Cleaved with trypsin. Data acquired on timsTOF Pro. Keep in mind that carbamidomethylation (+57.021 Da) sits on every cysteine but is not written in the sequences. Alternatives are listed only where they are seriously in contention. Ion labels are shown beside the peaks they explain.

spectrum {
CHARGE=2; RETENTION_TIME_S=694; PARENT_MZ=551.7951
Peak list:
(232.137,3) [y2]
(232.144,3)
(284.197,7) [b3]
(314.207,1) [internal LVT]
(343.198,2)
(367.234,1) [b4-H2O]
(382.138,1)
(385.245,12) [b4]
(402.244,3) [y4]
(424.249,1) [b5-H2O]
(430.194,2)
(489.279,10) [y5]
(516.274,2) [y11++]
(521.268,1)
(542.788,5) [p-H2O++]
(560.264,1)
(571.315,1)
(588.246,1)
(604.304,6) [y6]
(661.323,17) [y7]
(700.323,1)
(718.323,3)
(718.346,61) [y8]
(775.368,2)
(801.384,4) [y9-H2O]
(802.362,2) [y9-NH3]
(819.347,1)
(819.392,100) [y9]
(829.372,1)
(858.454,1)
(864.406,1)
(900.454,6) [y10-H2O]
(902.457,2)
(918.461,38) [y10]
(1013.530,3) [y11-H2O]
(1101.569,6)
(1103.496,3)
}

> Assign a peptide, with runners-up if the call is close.
ALVTGGDSGIGR
How sure: firm
Competing matches: none close

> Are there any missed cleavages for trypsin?
None.

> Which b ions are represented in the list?
b3 and b4.